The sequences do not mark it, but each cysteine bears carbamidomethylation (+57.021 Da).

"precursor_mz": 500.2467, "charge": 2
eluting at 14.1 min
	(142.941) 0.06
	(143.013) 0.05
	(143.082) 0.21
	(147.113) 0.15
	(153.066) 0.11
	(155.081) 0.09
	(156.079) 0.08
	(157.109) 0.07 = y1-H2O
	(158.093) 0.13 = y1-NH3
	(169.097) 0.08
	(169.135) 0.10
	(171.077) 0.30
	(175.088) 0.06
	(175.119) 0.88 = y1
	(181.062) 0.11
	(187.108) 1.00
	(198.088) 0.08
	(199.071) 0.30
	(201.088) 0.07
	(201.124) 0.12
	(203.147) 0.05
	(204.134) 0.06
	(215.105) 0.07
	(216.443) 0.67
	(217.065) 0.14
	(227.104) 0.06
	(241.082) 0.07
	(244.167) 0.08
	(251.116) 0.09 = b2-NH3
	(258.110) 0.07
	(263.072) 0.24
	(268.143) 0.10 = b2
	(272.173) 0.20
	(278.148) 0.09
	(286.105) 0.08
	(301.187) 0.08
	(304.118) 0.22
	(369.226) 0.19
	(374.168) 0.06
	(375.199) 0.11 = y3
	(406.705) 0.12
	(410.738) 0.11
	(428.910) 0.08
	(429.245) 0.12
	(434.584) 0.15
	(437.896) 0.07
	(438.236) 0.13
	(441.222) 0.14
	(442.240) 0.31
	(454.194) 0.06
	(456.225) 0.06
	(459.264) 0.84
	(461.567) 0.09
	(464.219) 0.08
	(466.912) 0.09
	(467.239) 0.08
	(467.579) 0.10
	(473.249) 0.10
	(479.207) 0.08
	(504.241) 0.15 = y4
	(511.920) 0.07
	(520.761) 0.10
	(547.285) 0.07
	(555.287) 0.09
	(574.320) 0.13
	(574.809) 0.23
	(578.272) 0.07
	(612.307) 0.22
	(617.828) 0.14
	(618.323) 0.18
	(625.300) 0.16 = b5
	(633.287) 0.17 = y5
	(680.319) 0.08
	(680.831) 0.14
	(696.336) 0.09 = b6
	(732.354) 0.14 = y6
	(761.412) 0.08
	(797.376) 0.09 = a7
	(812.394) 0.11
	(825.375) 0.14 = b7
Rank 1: (-17.03)-QRVEEAER
Match confidence: 0.99
Mods: cyclisation to pyroglutamate on the N-terminus
Monoisotopic mass: 998.4781 Da
Mass error: +0.7 ppm
Cleavages seen: 6 of 7
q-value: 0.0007
Protein match: Plectin (PLEC, A0A3Q1MRS3)
Location: 2276-2283
Taxon: Bos taurus
Observed mass: 998.479 Da

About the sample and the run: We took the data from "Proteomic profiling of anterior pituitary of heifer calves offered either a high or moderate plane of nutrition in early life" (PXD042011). organism=Bos taurus. The study asks how an enhanced plane of nutrition in early life affects the anterior pituitary proteome of heifer calves. Calves were fed a high or moderate plane of nutrition from 3 to 21 weeks of age. Anterior pituitary tissue was then harvested for label-free proteomics. Experimental condition: material: anterior pituitary; time: 21 weeks of age. Cleaved with trypsin. Note that the data were acquired on Q Exactive HF with HCD fragmentation.